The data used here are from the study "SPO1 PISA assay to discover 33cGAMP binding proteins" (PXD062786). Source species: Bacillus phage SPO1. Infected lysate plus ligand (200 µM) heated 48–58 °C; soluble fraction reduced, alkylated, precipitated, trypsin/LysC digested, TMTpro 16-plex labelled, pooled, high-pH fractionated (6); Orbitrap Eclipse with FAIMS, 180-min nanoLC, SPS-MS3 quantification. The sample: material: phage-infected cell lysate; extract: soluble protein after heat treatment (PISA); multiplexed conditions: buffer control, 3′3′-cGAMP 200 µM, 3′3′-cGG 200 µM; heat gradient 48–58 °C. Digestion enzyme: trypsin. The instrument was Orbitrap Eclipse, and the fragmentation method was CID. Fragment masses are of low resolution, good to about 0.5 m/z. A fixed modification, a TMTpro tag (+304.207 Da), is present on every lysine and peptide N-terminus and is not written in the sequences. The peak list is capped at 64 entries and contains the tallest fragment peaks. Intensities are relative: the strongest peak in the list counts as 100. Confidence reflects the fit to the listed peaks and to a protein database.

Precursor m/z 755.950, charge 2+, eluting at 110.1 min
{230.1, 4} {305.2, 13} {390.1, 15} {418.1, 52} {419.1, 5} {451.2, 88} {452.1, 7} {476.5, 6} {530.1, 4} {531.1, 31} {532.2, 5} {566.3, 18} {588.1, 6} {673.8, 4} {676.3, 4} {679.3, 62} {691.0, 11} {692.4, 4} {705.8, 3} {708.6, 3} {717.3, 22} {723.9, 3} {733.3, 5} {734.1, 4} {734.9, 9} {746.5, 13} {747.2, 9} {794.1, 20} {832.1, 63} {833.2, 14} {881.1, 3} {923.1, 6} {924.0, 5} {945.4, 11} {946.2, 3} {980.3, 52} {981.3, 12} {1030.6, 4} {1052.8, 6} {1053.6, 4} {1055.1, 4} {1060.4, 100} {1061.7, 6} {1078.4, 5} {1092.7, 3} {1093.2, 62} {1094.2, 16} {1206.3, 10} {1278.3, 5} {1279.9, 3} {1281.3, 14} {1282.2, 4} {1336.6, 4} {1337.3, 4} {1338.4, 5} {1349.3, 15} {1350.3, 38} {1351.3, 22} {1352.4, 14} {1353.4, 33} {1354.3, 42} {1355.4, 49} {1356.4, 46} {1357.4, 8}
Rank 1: IIGEDIDK (high, 99%)
Modified residues: only the fixed ones | Explained intensity: 60% | Bonds covered: 7 of 7 | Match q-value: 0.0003
Ion assignments: b7 at 1060.4, y1 at 451.2, b5 at 832.1, y7 at 1093.2, y3 at 679.3, b1 at 418.1, y6 at 980.3, b2 at 531.1, b4 at 717.3, y4 at 794.1, y2 at 566.3, y7+i at 1094.2, a1 at 390.1, b5+i at 833.2, p-18^2 at 746.5, y6+i at 981.3, b6 at 945.4, y1+i at 452.1, b3 at 588.1, b1+i at 419.1, b2+i at 532.2, b6+i at 946.2